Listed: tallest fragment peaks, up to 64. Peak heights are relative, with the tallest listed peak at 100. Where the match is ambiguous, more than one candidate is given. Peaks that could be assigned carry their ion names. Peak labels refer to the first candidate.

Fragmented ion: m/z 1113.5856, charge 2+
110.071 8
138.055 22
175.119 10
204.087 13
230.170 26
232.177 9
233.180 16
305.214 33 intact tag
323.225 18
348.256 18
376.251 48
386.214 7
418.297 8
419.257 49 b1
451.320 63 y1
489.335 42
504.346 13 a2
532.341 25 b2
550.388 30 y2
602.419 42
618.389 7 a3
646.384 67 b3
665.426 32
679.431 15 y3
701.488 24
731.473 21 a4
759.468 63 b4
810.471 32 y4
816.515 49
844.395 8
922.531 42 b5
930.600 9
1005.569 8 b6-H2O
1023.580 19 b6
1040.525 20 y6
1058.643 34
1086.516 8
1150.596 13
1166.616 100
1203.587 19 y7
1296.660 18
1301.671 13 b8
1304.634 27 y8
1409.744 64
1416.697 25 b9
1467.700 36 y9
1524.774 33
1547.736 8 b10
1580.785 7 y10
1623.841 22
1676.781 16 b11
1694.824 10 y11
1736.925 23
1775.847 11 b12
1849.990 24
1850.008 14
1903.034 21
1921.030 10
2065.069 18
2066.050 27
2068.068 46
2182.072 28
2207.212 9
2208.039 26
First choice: (tmtpro)-NINIYTYDDMEVK(tmtpro)
Match probability: 0.99
Also possible: n/a
PTMs: a TMTpro tag on the N-terminus and a TMTpro tag on K13
Elemental formula: C87[13C]14H158N18[15N]4O31S
Share of listed intensity explained: 42%
From protein: Stathmin-2 (Stmn2, P21818)
Protein's organism: Rattus norvegicus
Neutral mass: 2225.157 Da
Order not shown by the fragments: none

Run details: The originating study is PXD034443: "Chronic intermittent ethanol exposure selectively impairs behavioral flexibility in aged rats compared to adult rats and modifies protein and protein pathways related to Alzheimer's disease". Sample from Rattus norvegicus. Sample conditions: material: hippocampus; time: aged (70 weeks old at start); tmt mix: ethanol gavage and water gavage rats; fraction: 24. Proteins were subjected to digestion with trypsin. Tandem mass spectra were obtained on Q Exactive HF.